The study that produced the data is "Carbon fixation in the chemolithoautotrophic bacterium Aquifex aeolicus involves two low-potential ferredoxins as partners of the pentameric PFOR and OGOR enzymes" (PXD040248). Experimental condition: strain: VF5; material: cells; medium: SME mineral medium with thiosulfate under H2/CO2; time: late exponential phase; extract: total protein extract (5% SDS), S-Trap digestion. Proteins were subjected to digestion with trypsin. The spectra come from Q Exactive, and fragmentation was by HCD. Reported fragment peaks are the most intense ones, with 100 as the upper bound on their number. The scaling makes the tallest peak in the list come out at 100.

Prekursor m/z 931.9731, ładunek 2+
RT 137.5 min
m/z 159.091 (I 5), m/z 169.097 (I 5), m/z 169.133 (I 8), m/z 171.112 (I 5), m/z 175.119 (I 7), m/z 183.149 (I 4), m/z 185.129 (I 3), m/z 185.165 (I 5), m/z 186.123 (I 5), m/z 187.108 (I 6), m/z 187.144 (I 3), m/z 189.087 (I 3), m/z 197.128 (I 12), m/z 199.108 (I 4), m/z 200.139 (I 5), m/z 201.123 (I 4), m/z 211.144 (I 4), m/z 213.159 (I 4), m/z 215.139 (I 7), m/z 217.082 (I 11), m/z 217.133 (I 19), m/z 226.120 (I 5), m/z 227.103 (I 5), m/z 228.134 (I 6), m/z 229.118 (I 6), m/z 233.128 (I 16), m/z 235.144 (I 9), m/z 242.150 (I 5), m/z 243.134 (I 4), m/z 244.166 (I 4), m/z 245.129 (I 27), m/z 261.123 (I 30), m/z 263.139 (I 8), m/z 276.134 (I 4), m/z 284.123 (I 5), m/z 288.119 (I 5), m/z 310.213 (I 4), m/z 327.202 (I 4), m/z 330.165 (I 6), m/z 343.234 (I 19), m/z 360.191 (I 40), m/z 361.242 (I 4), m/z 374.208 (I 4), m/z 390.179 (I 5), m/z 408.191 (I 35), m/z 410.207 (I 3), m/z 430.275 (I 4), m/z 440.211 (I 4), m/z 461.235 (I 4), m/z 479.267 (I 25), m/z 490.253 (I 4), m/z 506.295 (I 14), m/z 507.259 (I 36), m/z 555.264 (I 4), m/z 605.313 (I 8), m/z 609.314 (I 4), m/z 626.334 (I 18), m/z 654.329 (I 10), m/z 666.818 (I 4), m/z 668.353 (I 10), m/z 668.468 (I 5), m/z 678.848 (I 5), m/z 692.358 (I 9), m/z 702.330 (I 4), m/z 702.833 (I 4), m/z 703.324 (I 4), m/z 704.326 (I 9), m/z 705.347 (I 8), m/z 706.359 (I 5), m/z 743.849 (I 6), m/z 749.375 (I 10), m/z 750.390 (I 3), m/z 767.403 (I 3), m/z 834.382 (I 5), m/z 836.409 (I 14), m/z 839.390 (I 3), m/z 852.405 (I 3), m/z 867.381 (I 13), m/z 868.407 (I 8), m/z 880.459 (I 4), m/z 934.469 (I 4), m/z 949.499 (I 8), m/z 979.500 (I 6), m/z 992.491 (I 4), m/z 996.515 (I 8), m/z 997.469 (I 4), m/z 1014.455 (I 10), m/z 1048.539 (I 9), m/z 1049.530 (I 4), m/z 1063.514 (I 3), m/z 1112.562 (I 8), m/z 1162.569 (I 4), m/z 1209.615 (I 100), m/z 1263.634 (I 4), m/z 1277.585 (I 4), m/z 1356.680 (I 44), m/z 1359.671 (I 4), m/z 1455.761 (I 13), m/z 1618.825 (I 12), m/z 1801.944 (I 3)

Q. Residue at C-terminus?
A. Lysine, i.e. K.

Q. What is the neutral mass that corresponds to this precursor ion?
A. 1861.932 Da, obtained as 2 × (m/z − 1.00728).

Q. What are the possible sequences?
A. FPYVFPYLSGGEYPVK 99%

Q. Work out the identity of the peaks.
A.
343.234 → y3
506.295 → y4
692.358 → y6
749.375 → y7
836.409 → y8
949.499 → y9
1112.562 → y10
1209.615 → y11
605.313 → y11(2+)
1356.680 → y12
678.848 → y12(2+)
1455.761 → y13
1618.825 → y14
245.129 → b2
408.191 → b3
507.259 → b4
654.329 → b5
390.179 → b3-18
217.133 → a2
479.267 → a4
626.334 → a5
169.133 → internal PV-28
197.128 → internal PV
201.123 → internal LS
233.128 → internal PY-28
235.144 → internal YV-28
261.123 → internal PY
263.139 → internal YV
360.191 → internal PYV
374.208 → internal PYL
410.207 → internal YVF

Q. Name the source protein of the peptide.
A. CRISPR-associated protein Cas5 (aq_373, O66696), residues 115 to 130.

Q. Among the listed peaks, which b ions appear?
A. b2, b3, b4 and b5.